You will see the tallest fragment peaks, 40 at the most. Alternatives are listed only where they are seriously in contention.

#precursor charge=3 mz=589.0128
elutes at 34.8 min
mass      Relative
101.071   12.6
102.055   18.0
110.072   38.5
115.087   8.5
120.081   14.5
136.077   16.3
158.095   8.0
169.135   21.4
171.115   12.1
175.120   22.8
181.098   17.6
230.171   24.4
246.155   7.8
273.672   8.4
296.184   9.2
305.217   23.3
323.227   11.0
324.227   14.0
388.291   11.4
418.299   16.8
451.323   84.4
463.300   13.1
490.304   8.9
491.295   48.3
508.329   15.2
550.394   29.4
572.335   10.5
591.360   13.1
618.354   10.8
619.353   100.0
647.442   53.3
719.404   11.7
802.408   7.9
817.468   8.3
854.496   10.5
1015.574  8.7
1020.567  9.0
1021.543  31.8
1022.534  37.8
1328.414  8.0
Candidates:
* [TMTpro]-WQPTATEPVK[TMTpro], probability 99%
Molecular formula: C69[13C]14H131N15[15N]4O22; Mass error: +5.6 ppm; Intensity explained: 50%; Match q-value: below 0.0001; Source protein: Cytokine-like nuclear factor N-PAC (Glyr1, Q922P9); Measured neutral mass: 1764.017 Da; Order taken from the database: P3-T4, A5-E7
Marked peaks: y1 at 451.323 | y2 at 550.394 | y3 at 647.442 | y3^2 at 324.227 | b1 at 491.295 | b2 at 619.353 | b4 at 817.468 | a1 at 463.300 | a2 at 591.360 | imm. Q at 101.071 | imm. E at 102.055 | cleaved tag at 305.217

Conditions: The specimen is from Mus musculus. Recorded for this sample: material: medial prefrontal cortex. Cleavage enzyme: trypsin. Data were collected on Orbitrap Fusion Lumos.